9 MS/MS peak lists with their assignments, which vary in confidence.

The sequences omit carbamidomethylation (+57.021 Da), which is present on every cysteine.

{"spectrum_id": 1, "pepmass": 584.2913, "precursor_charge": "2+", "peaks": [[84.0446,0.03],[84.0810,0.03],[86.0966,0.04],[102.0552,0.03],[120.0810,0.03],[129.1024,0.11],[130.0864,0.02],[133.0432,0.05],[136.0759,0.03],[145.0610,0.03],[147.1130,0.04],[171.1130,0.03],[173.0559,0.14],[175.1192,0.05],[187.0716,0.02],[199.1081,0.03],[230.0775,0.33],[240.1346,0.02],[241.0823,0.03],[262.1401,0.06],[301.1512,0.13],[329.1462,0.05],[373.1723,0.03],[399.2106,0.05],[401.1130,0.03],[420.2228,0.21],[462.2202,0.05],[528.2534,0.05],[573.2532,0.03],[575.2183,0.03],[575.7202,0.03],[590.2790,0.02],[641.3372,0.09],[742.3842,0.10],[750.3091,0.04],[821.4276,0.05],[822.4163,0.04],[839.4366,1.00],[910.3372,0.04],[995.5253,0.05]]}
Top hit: (ac)-EGVPTLESHR isolated at M+1 (probable, 90%)
Precursor neutral mass: 1166.568 Da (M+1 peak)
Residues the ladder does not order: G2-V3, S8-H9
Peak labels: 839.4366 y7+, 420.2228 y7++, 742.3842 y6+, 641.3372 y5+, 528.2534 y4+, 175.1192 y1+, 821.4276 y7-H2O+, 399.2106 y3+, 995.5253 y9+, 822.4163 y7-NH3+, 86.0966 immonium L/I, 84.0446 immonium E-H2O, 199.1081 int. PT, 102.0552 immonium E, 171.1130 int. PT-CO

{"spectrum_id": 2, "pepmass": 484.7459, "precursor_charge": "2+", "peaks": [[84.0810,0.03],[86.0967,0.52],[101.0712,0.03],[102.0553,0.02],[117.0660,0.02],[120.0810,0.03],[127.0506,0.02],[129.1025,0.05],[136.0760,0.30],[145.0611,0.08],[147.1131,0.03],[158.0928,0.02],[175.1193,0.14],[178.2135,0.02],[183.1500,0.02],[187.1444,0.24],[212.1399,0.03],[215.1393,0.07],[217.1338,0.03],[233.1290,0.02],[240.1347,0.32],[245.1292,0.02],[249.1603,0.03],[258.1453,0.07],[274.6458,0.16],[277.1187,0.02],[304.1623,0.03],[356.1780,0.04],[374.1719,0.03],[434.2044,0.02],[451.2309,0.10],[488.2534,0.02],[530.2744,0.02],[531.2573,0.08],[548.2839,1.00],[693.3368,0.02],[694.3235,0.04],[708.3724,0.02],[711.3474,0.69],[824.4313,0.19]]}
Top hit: (ac)-TIYPFER isolated at M+1 (probable, 90%)
Precursor neutral mass: 967.477 Da (M+1 peak)
Residues the ladder does not order: none
Peak labels: 548.2839 y4+, 711.3474 y5+, 86.0967 immonium L/I, 136.0760 immonium Y, 824.4313 y6+, 274.6458 y4++, 175.1193 y1+, 451.2309 y3+, 531.2573 y4-NH3+, 356.1780 y5++, 694.3235 y5-NH3+, 304.1623 y2+, 120.0810 immonium F, 217.1338 int. PF-CO, 374.1719 int. PFE, 245.1292 int. PF, 434.2044 y3-NH3+, 693.3368 y5-H2O+, 158.0928 y1-NH3+, 102.0553 immonium E, 530.2744 y4-H2O+, 277.1187 int. FE

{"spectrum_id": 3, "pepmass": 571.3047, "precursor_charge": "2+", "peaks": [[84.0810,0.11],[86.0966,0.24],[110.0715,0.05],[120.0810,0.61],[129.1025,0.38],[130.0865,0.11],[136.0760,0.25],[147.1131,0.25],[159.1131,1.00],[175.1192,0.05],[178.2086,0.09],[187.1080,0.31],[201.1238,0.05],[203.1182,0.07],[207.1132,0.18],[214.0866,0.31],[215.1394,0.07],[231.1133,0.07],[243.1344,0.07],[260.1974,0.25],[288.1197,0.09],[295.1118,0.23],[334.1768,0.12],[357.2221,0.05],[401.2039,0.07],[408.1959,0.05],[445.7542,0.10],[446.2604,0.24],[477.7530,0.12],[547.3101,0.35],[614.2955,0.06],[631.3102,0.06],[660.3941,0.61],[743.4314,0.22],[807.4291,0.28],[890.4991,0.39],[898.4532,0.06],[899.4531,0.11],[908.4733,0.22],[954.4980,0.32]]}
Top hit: SVFM(ox)LTGEIK isolated at M+1 (secure, 99%)
Precursor neutral mass: 1140.595 Da (M+1 peak)
Residues the ladder does not order: S1-V2, G7-E8
Peak labels: 159.1131 a2+, 660.3941 y6+, 120.0810 immonium F, 890.4991 y8-CH4SO+, 129.1025 y1-H2O+, 547.3101 y5+, 954.4980 y8+, 187.1080 b2+, 807.4291 y7+, 147.1131 y1+, 260.1974 y2+, 86.0966 immonium L/I, 446.2604 y4+, 295.1118 int. FM(ox), 743.4314 y7-CH4SO+, 334.1768 b3+, 477.7530 y8++, 130.0865 y1-NH3+, 84.0810 immonium K-NH3, 445.7542 y8-CH4SO++, 288.1197 int. TGE, 401.2039 int. LTGE, 243.1344 int. EI, 215.1394 int. LT, 408.1959 int. FM(ox)L

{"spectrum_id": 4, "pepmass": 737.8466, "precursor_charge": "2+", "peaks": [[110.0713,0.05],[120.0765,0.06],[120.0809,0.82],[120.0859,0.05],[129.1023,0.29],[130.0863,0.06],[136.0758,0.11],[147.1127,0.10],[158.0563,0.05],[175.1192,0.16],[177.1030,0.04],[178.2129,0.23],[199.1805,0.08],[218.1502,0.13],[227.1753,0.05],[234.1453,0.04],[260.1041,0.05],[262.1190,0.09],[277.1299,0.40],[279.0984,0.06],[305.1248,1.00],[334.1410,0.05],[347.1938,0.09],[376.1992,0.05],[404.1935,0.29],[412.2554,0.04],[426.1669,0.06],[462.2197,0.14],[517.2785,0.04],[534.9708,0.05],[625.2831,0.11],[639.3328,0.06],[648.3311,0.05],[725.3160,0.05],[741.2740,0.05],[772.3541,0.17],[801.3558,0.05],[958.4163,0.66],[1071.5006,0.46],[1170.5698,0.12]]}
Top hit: (ac)-GGFVLGEFYDEAK isolated at M+1 (probable, 90%)
Precursor neutral mass: 1473.679 Da (M+1 peak)
Residues the ladder does not order: G1-F3, G6-E7
Peak labels: 120.0809 immonium F, 958.4163 y8+, 1071.5006 y9+, 129.1023 y1-H2O+, 772.3541 y6+, 462.2197 y4+, 218.1502 y2+, 1170.5698 y10+, 625.2831 y5+, 136.0758 immonium Y, 147.1127 y1+, 347.1938 y3+, 279.0984 int. YD, 426.1669 int. FYD, 130.0863 y1-NH3+, 334.1410 int. GEF

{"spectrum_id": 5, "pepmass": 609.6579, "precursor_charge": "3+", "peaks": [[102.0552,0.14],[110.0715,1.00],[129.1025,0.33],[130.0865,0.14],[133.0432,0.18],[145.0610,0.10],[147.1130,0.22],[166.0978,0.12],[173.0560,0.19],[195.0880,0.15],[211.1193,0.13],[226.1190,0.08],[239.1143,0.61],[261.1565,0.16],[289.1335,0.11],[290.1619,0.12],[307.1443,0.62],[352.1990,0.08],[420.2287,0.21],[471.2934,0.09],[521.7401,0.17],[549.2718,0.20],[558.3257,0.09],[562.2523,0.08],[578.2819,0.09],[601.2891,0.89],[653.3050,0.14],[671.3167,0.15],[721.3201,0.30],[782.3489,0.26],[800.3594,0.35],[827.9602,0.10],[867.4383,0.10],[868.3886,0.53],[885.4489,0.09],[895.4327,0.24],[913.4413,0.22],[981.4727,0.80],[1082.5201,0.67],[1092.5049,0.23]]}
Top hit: (ac)-ESN(deam)VFRHEIISPINK isolated at M+1 (probable, 90%)
Precursor neutral mass: 1825.952 Da (M+1 peak)
Residues the ladder does not order: S2-H7, P12-I13
Peak labels: 110.0715 immonium H, 129.1025 y1-H2O+, 895.4327 b7-H2O+, 913.4413 b7+, 147.1130 y1+, 521.7401 b8++, 261.1565 y2+, 102.0552 immonium E, 130.0865 y1-NH3+, 827.9602 y14++, 558.3257 y5+, 578.2819 b9++, 471.2934 y4+

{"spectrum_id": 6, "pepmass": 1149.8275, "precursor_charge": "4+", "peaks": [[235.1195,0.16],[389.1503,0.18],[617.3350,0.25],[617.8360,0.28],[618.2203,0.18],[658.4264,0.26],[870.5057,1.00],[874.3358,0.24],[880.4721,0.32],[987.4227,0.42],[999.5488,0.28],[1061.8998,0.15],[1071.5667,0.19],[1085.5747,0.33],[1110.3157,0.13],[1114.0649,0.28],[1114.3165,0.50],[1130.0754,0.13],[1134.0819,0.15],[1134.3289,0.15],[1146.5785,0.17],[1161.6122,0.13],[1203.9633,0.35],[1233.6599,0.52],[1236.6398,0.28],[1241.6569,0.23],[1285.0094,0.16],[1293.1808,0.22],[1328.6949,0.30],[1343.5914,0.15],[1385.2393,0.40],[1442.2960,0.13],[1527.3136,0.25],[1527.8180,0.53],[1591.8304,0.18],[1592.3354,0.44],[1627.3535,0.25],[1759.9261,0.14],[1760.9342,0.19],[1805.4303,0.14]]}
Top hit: unassigned
Precursor neutral mass: 4595.281 Da

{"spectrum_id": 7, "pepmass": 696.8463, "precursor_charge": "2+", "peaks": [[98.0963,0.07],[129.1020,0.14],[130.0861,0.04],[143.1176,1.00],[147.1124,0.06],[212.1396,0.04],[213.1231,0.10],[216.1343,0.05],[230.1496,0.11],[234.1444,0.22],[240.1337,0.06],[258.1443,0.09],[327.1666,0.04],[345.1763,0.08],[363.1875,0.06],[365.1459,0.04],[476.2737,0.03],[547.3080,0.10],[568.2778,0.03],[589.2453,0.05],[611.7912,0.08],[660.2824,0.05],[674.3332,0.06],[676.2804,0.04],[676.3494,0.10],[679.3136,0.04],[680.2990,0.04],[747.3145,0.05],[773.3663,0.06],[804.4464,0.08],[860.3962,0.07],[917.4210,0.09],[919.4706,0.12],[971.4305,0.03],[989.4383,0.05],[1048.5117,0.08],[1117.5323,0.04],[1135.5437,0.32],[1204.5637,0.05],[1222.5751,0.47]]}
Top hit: unassigned
Precursor neutral mass: 1391.678 Da

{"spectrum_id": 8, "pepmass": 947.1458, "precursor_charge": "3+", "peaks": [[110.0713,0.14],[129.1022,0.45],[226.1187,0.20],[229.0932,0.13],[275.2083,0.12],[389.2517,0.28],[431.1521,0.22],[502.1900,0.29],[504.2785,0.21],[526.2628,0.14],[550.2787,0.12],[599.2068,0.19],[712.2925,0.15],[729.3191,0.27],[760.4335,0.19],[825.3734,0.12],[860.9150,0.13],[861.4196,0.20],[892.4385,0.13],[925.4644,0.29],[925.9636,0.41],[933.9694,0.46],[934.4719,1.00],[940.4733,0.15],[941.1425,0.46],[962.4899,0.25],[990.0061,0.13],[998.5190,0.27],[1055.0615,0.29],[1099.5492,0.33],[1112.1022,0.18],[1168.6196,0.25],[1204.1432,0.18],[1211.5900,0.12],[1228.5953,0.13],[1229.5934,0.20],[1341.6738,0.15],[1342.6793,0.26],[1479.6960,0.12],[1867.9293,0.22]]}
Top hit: no reliable match
Precursor neutral mass: 2838.416 Da

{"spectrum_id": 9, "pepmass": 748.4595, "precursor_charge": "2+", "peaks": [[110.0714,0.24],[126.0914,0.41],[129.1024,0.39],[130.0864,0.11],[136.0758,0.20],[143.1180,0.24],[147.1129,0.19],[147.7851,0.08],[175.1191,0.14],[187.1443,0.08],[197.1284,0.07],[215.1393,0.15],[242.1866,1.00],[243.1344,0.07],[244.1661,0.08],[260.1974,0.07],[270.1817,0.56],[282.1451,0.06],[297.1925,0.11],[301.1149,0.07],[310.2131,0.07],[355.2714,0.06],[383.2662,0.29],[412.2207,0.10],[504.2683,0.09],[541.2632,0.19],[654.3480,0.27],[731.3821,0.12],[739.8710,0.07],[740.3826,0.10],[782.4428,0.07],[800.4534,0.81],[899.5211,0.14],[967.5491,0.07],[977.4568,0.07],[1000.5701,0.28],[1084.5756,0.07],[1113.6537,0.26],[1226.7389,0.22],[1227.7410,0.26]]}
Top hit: (ac)-KVILTVPAKDEIK (secure, 98%)
Precursor mass error: +1.5 ppm
Precursor neutral mass: 1494.904 Da
Residues the ladder does not order: K1-V2, P7-K9, D10-E11
Peak labels: 242.1866 a2+, 800.4534 y7+, 270.1817 b2+, 129.1024 y1-H2O+, 383.2662 b3+, 1000.5701 y9+, 654.3480 int. PAKDEI, 1227.7410 y11+ isotope, 1113.6537 y10+, 143.1180 a1+, 1226.7389 y11+, 541.2632 int. PAKDE, 147.1129 y1+, 215.1393 int. LT, 899.5211 y8+, 130.0864 y1-NH3+, 297.1925 int. PAK, 412.2207 int. PAKD, 504.2683 y4+, 187.1443 int. LT-CO, 782.4428 y7-H2O+, 197.1284 int. VP, 260.1974 y2+, 243.1344 int. EI, 355.2714 a3+

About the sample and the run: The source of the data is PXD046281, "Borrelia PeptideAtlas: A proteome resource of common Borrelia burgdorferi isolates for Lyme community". Species sampled: Borreliella burgdorferi. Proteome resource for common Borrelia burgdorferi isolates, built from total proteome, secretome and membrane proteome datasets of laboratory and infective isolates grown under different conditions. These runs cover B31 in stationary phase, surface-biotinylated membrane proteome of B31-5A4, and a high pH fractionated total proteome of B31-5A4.